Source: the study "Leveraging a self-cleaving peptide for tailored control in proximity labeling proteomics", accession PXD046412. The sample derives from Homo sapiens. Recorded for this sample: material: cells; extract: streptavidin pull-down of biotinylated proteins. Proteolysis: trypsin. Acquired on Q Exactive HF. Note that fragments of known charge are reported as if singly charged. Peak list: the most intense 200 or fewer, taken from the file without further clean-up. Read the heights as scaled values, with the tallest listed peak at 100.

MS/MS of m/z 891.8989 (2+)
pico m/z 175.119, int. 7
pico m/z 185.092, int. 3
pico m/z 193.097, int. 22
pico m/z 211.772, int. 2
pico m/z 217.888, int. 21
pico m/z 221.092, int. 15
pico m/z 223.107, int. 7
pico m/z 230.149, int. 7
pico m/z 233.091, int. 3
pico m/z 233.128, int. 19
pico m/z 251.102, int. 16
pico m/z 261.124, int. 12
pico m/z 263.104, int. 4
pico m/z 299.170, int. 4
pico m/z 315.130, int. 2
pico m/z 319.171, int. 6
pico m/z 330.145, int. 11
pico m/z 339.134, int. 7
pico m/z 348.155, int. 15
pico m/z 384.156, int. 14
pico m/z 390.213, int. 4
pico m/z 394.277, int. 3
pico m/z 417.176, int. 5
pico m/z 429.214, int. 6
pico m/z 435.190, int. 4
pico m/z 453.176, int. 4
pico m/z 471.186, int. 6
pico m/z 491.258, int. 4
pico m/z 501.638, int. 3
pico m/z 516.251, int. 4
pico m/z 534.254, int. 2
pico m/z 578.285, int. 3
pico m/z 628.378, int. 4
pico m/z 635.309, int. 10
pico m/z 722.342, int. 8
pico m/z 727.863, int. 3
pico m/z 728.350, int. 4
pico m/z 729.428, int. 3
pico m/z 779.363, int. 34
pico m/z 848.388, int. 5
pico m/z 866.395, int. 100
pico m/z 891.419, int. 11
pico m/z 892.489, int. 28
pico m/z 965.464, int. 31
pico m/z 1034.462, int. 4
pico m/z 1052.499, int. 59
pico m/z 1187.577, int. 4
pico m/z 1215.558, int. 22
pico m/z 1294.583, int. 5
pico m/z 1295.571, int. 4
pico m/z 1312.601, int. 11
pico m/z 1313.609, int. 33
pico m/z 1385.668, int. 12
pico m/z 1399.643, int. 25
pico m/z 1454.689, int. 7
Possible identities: {"GYYSPYSVSGSGSTAGSR": "99%"}
Mods: none
Elemental formula: C76H111N21O29
Precursor mass error: -1.4 ppm
Intensity explained: 72%
Bond coverage: 15 of 17
Source protein: Plectin (PLEC, Q15149)
Location: 4610-4627
Organism: Homo sapiens
Precursor neutral mass: 1781.783 Da
Order taken from the database: G1-Y2, G16-S17
What each peak is:
  175.119 y1
  319.171 y3
  390.213 y4
  491.258 y5
  578.285 y6
  635.309 y7
  722.342 y8
  779.363 y9
  866.395 y10
  965.464 y11
  1052.499 y12
  1215.558 y13
  1312.601 y14
  1399.643 y15
  221.092 b2
  384.156 b3
  471.186 b4
  848.388 y10-H2O
  453.176 b4-H2O
  193.097 a2
  185.092 internal SP
  223.107 internal YS-CO
  233.091 internal YS-H2O
  233.128 internal PY-CO
  251.102 internal YS
  261.124 internal PY
  330.145 internal YSP-H2O
  348.155 internal YSP
  435.190 internal SPYS
  534.254 internal PYSVS